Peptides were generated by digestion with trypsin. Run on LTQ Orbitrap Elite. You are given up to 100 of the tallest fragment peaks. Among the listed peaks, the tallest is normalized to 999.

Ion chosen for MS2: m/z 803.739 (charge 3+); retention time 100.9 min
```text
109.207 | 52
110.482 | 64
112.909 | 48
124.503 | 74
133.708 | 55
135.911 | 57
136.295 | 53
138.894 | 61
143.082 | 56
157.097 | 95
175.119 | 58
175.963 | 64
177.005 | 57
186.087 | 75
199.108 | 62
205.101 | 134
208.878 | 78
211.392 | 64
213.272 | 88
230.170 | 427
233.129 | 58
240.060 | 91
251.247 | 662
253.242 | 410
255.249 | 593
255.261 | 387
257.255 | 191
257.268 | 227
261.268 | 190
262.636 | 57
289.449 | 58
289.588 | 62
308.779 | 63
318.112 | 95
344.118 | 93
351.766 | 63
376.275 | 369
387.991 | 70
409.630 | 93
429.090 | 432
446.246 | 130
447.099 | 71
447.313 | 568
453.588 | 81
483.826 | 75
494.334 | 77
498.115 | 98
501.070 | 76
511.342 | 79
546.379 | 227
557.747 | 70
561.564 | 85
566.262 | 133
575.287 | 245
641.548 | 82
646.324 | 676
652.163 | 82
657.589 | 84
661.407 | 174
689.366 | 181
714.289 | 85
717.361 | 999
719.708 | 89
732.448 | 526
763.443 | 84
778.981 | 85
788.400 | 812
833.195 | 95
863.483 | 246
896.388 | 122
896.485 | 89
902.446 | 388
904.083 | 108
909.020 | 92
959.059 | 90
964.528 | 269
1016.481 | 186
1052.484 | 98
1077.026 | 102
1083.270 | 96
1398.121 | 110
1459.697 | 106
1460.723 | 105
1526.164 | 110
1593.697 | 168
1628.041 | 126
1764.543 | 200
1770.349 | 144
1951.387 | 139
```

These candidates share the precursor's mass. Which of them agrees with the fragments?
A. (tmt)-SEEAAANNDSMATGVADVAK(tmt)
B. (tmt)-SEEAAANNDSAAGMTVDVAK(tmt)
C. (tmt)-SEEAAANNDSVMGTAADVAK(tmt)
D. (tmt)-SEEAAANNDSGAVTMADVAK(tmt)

D
Matched b and y ions per candidate: 12 for A, 11 for B, 12 for C and 14 for D.

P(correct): 99%
Ion assignments:
230.17: intact tag
318.11: int. MAD
344.12: int. NND
376.28: y1
446.25: b2
447.31: y2
546.38: y3
575.29: b3
646.32: b4
661.41: y4
689.37: a5
717.36: b5
732.45: y5
788.40: b6
863.48: y6
902.45: b7
964.53: y7
1016.48: b8